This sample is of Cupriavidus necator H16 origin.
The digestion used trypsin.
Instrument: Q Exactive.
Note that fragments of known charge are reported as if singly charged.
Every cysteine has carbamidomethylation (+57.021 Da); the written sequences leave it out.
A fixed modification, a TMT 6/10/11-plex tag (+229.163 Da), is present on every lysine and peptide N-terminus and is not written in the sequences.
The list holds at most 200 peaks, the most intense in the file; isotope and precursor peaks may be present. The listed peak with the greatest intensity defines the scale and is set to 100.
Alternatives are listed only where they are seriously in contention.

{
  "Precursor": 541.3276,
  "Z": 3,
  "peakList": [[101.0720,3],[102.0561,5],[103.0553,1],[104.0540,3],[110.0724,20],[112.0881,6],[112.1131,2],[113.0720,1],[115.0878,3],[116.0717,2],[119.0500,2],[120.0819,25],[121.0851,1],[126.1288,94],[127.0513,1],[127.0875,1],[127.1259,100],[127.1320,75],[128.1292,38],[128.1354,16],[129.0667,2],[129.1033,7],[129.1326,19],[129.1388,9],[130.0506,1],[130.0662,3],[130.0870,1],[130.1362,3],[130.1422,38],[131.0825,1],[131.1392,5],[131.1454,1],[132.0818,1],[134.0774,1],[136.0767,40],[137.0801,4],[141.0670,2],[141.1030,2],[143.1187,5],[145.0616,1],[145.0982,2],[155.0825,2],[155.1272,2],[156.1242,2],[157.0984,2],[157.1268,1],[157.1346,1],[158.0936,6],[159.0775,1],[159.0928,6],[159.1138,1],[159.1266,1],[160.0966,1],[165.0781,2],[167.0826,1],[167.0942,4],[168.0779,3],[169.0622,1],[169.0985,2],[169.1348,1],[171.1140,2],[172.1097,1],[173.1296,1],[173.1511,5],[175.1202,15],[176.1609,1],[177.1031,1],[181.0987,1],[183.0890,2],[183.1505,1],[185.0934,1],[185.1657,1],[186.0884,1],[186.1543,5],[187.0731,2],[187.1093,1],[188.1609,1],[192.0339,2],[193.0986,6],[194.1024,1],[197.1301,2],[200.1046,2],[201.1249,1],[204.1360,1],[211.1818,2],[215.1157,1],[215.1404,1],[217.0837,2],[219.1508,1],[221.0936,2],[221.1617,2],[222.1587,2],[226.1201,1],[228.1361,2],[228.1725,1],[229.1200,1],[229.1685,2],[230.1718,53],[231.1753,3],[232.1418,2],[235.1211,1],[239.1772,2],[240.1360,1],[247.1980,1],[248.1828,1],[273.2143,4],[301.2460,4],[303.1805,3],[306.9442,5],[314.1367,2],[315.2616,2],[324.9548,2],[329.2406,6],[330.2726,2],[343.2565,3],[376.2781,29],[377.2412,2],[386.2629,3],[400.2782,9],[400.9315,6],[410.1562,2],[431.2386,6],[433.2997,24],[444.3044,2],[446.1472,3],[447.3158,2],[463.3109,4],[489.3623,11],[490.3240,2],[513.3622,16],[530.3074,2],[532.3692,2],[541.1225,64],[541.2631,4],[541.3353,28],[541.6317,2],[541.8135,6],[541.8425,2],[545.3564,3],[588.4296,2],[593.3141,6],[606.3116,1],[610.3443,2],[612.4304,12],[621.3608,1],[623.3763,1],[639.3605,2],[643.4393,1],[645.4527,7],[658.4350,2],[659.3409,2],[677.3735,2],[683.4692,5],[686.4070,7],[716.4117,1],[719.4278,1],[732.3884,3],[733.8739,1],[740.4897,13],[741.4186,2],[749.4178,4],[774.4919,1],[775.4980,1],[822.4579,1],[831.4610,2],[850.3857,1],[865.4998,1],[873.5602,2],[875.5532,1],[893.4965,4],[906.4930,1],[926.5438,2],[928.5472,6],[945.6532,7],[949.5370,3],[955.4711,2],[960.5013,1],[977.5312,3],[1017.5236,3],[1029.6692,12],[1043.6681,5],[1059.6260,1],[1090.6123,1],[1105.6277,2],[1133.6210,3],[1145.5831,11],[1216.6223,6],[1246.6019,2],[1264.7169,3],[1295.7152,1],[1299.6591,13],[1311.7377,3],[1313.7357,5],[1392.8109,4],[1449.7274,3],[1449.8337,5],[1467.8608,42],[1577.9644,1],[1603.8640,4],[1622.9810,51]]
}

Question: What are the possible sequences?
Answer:
1. FTDRVEGVLK (prob. 99%)

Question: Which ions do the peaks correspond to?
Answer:
102.0561  Imm-E
112.0881  Imm-R-17
120.0819  Imm-F
121.0851  Imm-F M+1
126.1288  reporter
127.1259  reporter
127.1320  reporter
128.1292  reporter
128.1354  reporter
129.1326  reporter
129.1388  reporter
130.1362  reporter
130.1422  reporter
131.1392  reporter
131.1454  reporter
230.1718  whole tag
231.1753  whole tag M+1
376.2781  y(1)
377.2412  b(1)
489.3623  y(2)
588.4296  y(3)
593.3141  b(3)
623.3763  y(9)^2
645.4527  y(4)
732.3884  b(4)-17
749.4178  b(4)
774.4919  y(5)
831.4610  b(5)-17
873.5602  y(6)
949.5370  a(6)
960.5013  b(6)-17
977.5312  b(6)
1017.5236  b(7)-17
1029.6692  y(7)
1105.6277  a(8)
1133.6210  b(8)

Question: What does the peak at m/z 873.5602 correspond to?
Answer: The ion at m/z 873.5602 is y(6), corresponding to the last 6 residues (VEGVLK), charge 1+.